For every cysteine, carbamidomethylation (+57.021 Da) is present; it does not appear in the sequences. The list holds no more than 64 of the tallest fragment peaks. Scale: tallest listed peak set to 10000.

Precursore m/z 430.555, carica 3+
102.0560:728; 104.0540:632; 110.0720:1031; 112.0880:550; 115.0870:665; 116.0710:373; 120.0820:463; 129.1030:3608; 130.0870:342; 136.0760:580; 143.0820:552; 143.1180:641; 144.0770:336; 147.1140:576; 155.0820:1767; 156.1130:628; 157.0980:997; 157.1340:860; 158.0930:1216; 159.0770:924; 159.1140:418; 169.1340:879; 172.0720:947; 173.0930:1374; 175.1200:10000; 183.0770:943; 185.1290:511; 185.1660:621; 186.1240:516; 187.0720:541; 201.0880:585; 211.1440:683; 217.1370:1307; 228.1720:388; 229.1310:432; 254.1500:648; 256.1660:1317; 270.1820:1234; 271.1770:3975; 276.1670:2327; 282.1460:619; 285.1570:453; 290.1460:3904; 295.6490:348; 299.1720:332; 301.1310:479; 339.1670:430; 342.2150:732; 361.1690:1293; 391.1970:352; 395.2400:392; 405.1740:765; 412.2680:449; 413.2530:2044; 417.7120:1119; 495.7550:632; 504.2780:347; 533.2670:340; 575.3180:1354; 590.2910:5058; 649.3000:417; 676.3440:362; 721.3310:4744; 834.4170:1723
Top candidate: EAVGVIMGKDDR
Probability: 99%
Modifications: none; Calculated monoisotopic mass: 1288.6445 Da; Explained intensity: 59%; Bond coverage: 9 of 11; Source protein: Phospho-2-dehydro-3-deoxyheptonate aldolase (aro-6, Q7S715); Position in protein: 48-59; Measured neutral mass: 1288.643 Da
Matched peaks: 175.1200 y1 | 290.1460 y2 | 405.1740 y3 | 533.2670 y4 | 590.2910 y5 | 295.6490 y5²⁺ | 721.3310 y6 | 361.1690 y6²⁺ | 834.4170 y7 | 417.7120 y7²⁺ | 495.7550 y9²⁺ | 201.0880 b2 | 158.0930 y1-NH3 | 183.0770 b2-H2O | 282.1460 b3-H2O | 339.1670 b4-H2O | 102.0560 a1 | 173.0930 a2 | 129.1030 int(VG-CO) | 157.0980 int(VG) | 186.1240 int(GK) | 256.1660 int(VGV) | 270.1820 int(GVI) | 104.0540 immonium M | 112.0880 immonium R-NH3

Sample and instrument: The sample was taken from Neurospora crassa. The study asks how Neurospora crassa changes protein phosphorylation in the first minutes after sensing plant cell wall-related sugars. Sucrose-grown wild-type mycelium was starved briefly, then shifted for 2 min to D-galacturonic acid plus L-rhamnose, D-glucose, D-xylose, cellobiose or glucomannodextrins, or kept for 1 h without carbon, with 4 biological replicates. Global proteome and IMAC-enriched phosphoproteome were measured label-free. The sample: strain: FGSC 2489; genotype: wild type; medium: Vogel's salts, pre-grown on 2% sucrose; treatment: D-xylose; dose: 2 mM; time: 2 minute. Digestion was done with trypsin. Recorded on Q Exactive.